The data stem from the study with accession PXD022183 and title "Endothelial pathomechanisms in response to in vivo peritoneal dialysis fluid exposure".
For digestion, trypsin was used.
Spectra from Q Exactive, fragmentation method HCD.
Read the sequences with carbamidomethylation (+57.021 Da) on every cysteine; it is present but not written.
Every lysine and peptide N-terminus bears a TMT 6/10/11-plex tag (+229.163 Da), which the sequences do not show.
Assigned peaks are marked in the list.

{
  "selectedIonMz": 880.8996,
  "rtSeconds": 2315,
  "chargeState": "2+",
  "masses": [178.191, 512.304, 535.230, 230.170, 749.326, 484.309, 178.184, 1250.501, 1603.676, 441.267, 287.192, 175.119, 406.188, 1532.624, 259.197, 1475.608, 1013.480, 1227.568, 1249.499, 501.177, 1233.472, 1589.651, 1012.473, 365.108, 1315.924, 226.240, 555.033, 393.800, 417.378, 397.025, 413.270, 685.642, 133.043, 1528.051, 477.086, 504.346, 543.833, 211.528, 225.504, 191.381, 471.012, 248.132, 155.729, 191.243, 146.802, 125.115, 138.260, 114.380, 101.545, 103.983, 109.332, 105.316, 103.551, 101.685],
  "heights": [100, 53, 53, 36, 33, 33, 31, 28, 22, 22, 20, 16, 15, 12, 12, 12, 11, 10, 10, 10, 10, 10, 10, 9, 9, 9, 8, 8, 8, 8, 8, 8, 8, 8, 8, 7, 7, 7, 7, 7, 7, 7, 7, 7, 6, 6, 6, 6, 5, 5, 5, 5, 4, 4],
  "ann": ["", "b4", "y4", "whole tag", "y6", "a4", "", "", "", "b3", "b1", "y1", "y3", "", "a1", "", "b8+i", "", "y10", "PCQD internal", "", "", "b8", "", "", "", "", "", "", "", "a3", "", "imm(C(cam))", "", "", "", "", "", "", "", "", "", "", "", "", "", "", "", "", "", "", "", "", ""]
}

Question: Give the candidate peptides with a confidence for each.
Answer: GPGAPCQDVDECAR
Confidence in the match: 0.99